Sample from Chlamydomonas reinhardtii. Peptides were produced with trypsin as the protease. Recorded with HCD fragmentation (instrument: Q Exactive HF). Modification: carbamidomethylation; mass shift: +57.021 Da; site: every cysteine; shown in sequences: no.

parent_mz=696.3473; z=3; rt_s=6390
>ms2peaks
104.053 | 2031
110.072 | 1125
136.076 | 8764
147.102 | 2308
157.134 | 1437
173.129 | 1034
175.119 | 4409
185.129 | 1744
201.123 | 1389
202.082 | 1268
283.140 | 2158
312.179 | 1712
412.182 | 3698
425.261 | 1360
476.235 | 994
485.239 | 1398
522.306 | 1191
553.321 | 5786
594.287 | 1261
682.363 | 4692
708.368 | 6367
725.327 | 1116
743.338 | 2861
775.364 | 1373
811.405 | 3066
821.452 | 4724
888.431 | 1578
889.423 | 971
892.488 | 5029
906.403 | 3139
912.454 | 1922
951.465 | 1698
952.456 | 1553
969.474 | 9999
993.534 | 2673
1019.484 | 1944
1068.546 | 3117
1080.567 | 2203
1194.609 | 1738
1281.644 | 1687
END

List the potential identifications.
MPGQESIYLVGTEEGAIHR, 0.99

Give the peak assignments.
175.119 is y1; 312.179 is y2; 425.261 is y3; 553.321 is y5; 682.363 is y6; 811.405 is y7; 912.454 is y8; 969.474 is y9; 485.239 is y9++; 1068.546 is y10; 743.338 is b7; 906.403 is b8; 1019.484 is b9; 951.465 is y9-H2O; 952.456 is y9-NH3; 476.235 is y9-H2O++; 725.327 is b7-H2O; 157.134 is int(AI-CO); 173.129 is int(SI-CO); 185.129 is int(AI); 201.123 is int(SI); 283.140 is int(PGQ); 412.182 is int(PGQE); 104.053 is imm M; 110.072 is imm H; 136.076 is imm Y

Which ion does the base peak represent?
The ion y9 gives the peak at m/z 969.474; it corresponds to the last 9 residues (GTEEGAIHR), charge 1+.

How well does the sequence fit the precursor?
Calculated m/z 696.3457 implies an error of +2.3 ppm.

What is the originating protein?
Dynein, 78 kDa intermediate chain, flagellar outer arm (ODA9, Q39578), residues 485 to 503 (not unique: other genes encoding it, 1).

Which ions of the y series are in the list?
y1, y2, y3, y5, y6, y7, y8, y9 and y10.